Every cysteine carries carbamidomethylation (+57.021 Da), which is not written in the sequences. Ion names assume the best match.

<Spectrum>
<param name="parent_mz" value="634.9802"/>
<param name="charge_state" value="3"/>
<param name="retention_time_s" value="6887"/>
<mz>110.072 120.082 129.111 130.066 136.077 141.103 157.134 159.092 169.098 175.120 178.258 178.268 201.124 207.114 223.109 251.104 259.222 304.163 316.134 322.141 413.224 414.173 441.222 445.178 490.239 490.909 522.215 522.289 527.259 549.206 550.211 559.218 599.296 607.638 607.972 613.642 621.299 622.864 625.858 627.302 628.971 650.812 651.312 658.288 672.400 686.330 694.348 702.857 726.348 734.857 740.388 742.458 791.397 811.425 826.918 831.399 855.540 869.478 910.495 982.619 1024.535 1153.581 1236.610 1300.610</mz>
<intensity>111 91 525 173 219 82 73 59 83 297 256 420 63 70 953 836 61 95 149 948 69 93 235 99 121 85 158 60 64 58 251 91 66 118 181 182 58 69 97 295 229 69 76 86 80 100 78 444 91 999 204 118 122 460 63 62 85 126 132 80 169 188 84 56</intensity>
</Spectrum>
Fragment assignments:
| m/z | ion |
|---|---|
| 175.120 | y1 |
| 304.163 | y2 |
| 441.222 | y3 |
| 627.302 | y4 |
| 740.388 | y5 |
| 811.425 | y6 |
| 910.495 | y7 |
| 1024.535 | y8 |
| 1153.581 | y9 |
| 1300.610 | y10 |
| 650.812 | y10^2 |
| 686.330 | y11^2 |
| 734.857 | y12^2 |
| 791.397 | y13^2 |
| 826.918 | y14^2 |
| 251.104 | b2 |
| 322.141 | b3 |
| 1236.610 | y10-CH4SO |
| 702.857 | y12-CH4SO^2 |
| 726.348 | y12-NH3^2 |
| 223.109 | a2 |
| 628.971 | prec-H2O^3 |
| 141.103 | internal PA-CO |
| 169.098 | internal PA |
| 316.134 | internal PAM(+15.99) |
| 445.178 | internal PAM(+15.99)E |
| 559.218 | internal PAM(+15.99)EN |
| 658.288 | internal PAM(+15.99)ENV |
| 110.072 | imm H |
| 136.077 | imm Y |
| 159.092 | imm W |
| 651.312 | y10^2 M+1 |
Top hit: SYALPAM(+15.99)ENVALWHER, probability 99%
Mods: oxidation on M7; Chemical formula: C85H127N23O25S; Theoretical neutral mass: 1901.9094 Da; Error: +4.9 ppm; Intensity explained: 67%; Protein: Adenylosuccinate lyase (purB, Q2K7Y3); Organism: Rhizobium etli; Stretches of unproven order: S1-Y2

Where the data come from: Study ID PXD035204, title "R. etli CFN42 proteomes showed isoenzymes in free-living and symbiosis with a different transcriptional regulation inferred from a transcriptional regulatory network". Species: Rhizobium etli CFN 42. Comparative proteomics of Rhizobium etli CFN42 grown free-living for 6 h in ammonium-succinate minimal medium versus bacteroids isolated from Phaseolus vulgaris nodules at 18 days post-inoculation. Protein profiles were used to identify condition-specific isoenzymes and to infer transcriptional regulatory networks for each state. Proteolytic enzyme: trypsin. Instrument = LTQ; fragmentation = HCD.